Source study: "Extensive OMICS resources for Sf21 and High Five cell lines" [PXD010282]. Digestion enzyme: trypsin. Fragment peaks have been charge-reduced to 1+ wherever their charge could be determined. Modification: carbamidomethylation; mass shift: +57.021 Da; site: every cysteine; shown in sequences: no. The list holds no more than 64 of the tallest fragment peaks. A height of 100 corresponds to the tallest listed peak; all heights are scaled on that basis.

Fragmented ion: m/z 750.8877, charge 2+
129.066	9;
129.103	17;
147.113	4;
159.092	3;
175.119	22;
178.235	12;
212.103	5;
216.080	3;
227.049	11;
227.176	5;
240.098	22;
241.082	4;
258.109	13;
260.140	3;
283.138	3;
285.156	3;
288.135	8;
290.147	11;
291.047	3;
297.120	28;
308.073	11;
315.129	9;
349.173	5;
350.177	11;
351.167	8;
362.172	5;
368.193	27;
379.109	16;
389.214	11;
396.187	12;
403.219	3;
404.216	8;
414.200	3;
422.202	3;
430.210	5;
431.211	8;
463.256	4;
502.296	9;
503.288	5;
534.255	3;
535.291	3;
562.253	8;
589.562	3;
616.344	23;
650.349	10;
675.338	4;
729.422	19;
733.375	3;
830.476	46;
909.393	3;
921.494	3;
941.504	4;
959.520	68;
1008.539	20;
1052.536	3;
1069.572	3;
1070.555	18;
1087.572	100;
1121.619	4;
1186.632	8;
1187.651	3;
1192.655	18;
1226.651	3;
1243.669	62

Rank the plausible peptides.
1) EQGVQETLNLVDR (prob. 99%)

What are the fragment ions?
y9: 1087.572
y8: 959.520
y11: 1243.669
y7: 830.476
b3-18: 297.120
y5: 616.344
y1: 175.119
b2-18: 240.098
y6: 729.422
y9-17: 1070.555
b2: 258.109
b4-18: 396.187
y3: 389.214
y2: 290.147
b3: 315.129
y4: 502.296
y10: 1186.632
b2-17: 241.082
y8-18: 941.504
y11-17: 1226.651
b4: 414.200
y9-18: 1069.572
internal QGV: 285.156
y9-18^2: 535.291